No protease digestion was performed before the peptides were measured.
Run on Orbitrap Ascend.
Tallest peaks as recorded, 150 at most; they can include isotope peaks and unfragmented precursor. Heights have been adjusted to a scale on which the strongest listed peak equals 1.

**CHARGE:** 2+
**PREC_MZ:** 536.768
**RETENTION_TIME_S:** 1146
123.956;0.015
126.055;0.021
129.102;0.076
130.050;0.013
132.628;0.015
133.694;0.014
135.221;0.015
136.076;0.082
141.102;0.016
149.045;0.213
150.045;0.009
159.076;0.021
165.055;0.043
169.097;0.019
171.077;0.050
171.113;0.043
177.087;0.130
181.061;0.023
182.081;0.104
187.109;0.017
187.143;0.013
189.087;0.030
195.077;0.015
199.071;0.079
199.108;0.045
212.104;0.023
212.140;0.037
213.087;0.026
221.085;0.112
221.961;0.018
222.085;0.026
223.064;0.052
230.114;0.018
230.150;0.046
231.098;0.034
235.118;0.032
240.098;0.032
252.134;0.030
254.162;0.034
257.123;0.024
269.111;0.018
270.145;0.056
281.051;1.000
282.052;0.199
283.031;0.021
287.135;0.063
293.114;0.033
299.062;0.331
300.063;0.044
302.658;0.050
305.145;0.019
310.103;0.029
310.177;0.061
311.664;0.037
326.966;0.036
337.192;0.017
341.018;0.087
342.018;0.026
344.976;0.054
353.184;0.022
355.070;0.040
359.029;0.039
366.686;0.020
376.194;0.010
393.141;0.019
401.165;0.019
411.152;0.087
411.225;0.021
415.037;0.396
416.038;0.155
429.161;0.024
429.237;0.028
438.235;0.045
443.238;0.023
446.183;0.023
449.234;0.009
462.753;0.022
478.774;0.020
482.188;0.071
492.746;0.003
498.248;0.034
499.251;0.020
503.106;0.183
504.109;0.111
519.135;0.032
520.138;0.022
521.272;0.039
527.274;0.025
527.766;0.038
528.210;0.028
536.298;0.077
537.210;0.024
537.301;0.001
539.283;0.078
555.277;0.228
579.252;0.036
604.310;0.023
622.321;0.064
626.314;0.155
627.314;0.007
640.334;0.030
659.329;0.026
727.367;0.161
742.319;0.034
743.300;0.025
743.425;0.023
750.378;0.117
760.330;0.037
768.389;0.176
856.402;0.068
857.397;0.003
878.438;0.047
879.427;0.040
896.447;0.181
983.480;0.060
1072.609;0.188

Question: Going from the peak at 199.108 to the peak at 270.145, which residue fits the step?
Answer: The residue matching the gap of 71.037 is alanine (A), residue mass 71.037.

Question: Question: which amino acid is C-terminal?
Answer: Alanine, symbol A.

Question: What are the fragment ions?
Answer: {"177.087": "y2 +SA", "305.145": "y3 +Q", "199.108": "b2 +TP", "270.145": "b3 +A", "438.235": "b5 +PA", "539.283": "b6 +T", "640.334": "b7 +T", "768.389": "b8 +Q", "896.447": "b9 +Q", "983.480": "b10 +S", "159.076": "y2-H2O", "287.135": "y3-H2O", "252.134": "b3-H2O", "521.272": "b6-H2O", "622.321": "b7-H2O", "750.378": "b8-H2O", "878.438": "b9-H2O", "879.427": "b9-NH3", "171.113": "a2", "527.766": "precursor-H2O²⁺", "499.251": "int PATTQ", "627.314": "int PATTQQ"}

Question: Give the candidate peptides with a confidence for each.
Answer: TPAPATTQQSA [99%]

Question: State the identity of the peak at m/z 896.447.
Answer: Identity of m/z 896.447: b9 - the first 9 residues (TPAPATTQQ), charge 1+.

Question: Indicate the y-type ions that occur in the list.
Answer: y2 and y3.

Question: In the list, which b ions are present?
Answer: b2, b3, b5, b6, b7, b8, b9 and b10.